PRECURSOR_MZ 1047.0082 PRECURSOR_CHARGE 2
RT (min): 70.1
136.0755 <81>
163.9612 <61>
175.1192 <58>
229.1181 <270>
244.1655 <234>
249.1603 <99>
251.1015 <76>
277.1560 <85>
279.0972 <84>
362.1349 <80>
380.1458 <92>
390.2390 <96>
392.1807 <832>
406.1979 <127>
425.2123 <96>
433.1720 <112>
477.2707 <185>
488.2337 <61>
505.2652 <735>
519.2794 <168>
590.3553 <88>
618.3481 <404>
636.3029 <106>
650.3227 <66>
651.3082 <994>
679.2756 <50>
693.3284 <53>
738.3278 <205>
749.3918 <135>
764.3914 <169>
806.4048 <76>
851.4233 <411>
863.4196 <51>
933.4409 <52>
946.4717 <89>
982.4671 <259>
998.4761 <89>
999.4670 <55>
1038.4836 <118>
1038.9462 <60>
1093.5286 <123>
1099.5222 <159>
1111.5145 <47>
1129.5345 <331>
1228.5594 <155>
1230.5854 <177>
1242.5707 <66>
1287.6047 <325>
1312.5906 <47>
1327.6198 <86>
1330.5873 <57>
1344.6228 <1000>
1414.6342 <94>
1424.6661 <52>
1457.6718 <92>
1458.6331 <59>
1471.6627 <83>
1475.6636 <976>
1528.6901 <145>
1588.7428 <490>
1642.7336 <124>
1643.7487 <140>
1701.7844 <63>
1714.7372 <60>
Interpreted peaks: 175.12: y1; 425.21: y3; 651.31: y5; 764.39: y6; 851.42: y7; 982.47: y8; 1129.53: y9; 1230.59: y10; 1287.60: y11; 1344.62: y12; 1475.66: y13; 738.33: y13++; 1588.74: y14; 229.12: b2; 392.18: b3; 505.27: b4; 618.35: b5; 749.39: b6; 806.40: b7; 863.42: b8; 1242.57: b11; 1111.51: y9-H2O; 1457.67: y13-H2O; 1458.63: y13-NH3; 946.47: b9-H2O; 1093.53: b10-H2O; 477.27: a4; 590.36: a5; 1038.48: prec-NH3++; 249.16: internal YI-CO; 251.10: internal SY; 277.16: internal YI; 390.24: internal YII; 406.20: internal EYI; 519.28: internal EYII; 136.08: immonium Y
Assignment: VEYIIMGGTFMSLPESYR
Conf.: 0.99
Not ruled out: none
PTMs: none; Calculated monoisotopic mass: 2092.0009 Da; Share of listed intensity explained: 79%; Backbone bonds with an ion: 14 of 17; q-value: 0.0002; Source protein: Elongator complex protein 3 (elp3, O14023); Position in protein: 162-179; Precursor neutral mass: 2092.002 Da
Another precursor seems to contribute: DYTANGGWETFLSYEDPK (2+), giving 244.17: y2; 279.10: b2; 380.15: b3; 488.23: y4; 998.48: y8; 1099.52: y9; 1471.66: y12; 1528.69: y13; 1642.73: y14

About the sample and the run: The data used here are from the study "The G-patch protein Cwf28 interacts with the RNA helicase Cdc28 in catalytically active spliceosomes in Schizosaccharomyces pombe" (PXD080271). The sample was sourced from Schizosaccharomyces pombe. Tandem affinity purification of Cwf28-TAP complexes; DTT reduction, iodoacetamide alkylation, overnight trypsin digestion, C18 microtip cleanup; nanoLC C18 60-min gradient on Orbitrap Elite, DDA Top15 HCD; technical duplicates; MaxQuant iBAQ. Sample details: strain: h- cwf28-TAP::KanMX4; genotype: Cwf28 C-terminally TAP-tagged; material: tandem affinity purification eluate from cells; treatment: bait: Cwf28-TAP; medium: YE + 5S, 32 °C; extract: tandem affinity purification, tryptic digest. Proteolysis was carried out with trypsin. Acquired on LTQ Orbitrap Elite with HCD.